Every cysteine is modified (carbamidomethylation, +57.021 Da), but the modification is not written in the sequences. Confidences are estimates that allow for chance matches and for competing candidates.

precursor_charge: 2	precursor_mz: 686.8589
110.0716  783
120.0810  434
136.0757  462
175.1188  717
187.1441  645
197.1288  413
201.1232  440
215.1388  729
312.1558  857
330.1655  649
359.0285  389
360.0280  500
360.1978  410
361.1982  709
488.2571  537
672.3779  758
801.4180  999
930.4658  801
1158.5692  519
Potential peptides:
1) LTDLEEALQQGR, 0.99
Elemental formula: C57H97N17O22 | Calculated mass: 1371.6994 Da | Share of listed intensity explained: 68% | Backbone bonds with an ion: 8 of 11 | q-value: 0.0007 | Protein: Keratin, type II cytoskeletal 2 epidermal (Krt2, Q6IG02) | Measured neutral mass: 1371.703 Da
Explained peaks: 175.12 y1, 360.20 y3, 488.26 y4, 672.38 y6, 801.42 y7, 930.47 y8, 1158.57 y10, 215.14 b2, 330.17 b3, 197.13 b2-H2O, 312.16 b3-H2O, 187.14 a2

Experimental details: This one is from Rattus norvegicus. The sample: method: nanoLC-MS/MS, data-dependent acquisition, label-free. The digest was prepared with trypsin.